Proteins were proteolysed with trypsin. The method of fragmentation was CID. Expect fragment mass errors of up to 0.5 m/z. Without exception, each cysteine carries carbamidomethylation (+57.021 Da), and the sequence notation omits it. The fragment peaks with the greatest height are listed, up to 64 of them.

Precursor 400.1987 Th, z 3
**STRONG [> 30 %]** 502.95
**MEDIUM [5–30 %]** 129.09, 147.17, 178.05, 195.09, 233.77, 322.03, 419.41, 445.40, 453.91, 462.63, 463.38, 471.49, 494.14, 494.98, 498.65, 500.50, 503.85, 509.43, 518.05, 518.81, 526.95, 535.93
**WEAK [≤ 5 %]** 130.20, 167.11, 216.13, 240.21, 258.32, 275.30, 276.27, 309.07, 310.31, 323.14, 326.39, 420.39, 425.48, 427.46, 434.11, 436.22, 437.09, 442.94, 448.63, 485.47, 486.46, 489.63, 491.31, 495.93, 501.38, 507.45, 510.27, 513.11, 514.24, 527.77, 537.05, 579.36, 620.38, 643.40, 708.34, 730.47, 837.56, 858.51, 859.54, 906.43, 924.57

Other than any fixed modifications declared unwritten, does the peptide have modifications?
No, there is none to report.

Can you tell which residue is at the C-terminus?
The residue is lysine (K).

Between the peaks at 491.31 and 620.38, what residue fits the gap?
Gap of 129.07 observed, consistent with residue mass 129.04 for glutamate (E).

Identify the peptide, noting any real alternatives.
GHDRIEESQK [99%]

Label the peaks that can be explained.
147.17 is y1, 275.30 is y2, 491.31 is y4, 620.38 is y5, 445.40 is y7^2+, 502.95 is y8^2+, 195.09 is b2, 579.36 is b5, 708.34 is b6, 837.56 is b7, 419.41 is b7^2+, 924.57 is b8, 462.63 is b8^2+, 526.95 is b9^2+, 453.91 is b8-18^2+, 167.11 is a2, 494.14 is y8-18^2+ or y8-17^2+

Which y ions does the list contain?
y1, y2, y4, y5, y7 and y8.

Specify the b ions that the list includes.
b2, b5, b6, b7, b8 and b9.

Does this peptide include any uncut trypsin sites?
1; cleavage was missed after R4.